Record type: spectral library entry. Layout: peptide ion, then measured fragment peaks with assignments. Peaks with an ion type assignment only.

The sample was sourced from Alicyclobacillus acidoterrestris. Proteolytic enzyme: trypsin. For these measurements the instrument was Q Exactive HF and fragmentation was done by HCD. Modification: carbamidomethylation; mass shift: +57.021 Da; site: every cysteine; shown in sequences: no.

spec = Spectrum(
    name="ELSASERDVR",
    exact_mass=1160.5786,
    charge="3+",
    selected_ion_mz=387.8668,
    peaks=[(102.0548, 1, "a1"), (112.0867, 2, "imm R-NH3"), (131.0814, 19, "int SA-CO"), (141.0658, 5, "int SA-H2O"), (158.0923, 5, "y1-NH3"), (159.0764, 8, "int SA"), (175.1189, 20, "y1"), (189.0871, 2, "int SE-CO"), (215.1389, 22, "a2"), (217.0818, 4, "int SE"), (225.1231, 4, "b2-H2O"), (257.1607, 5, "y2-NH3"), (272.1353, 2, "int RD"), (273.1611, 5, "y4²⁺"), (274.1870, 100, "y2"), (312.1542, 4, "b3-H2O"), (337.6828, 2, "y5²⁺"), (372.6858, 3, "y6-NH3²⁺"), (381.1982, 19, "y6²⁺"), (407.7116, 2, "y7-H2O²⁺"), (408.2074, 2, "y7-NH3²⁺"), (416.7173, 13, "y7²⁺"), (451.2282, 3, "y8-H2O²⁺"), (460.2330, 37, "y8²⁺"), (488.2098, 12, "int SERD"), (516.7759, 2, "y9²⁺"), (528.2887, 4, "y4-NH3"), (657.3306, 5, "y5-NH3"), (744.3639, 17, "y6-NH3"), (815.4001, 3, "y7-NH3")]
)
Conf.: near certain

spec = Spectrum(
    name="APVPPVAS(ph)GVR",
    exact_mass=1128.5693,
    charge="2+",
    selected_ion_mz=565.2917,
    peaks=[(141.1022, 22, "a2"), (143.1178, 19, "int VA-CO"), (169.0970, 42, "b2"), (169.1335, 13, "int PV-CO"), (171.1123, 6, "int VA"), (175.1189, 23, "y1"), (197.1283, 9, "int PV"), (250.1546, 7, "b3-H2O"), (268.1651, 12, "b3"), (331.2076, 5, "y3"), (334.1975, 12, "y7-H3PO4²⁺"), (365.2177, 6, "b4"), (382.7236, 94, "y8-H3PO4²⁺"), (383.1859, 8, "y7²⁺"), (431.7123, 69, "y8²⁺"), (471.2657, 6, "y5-H3PO4"), (570.3356, 8, "y6-H3PO4"), (667.3879, 37, "y7-H3PO4"), (764.4409, 100, "y8-H3PO4"), (765.3646, 17, "y7"), (862.4171, 34, "y8"), (863.5102, 14, "y9-H3PO4"), (961.4868, 5, "y9")]
)
Conf.: near certain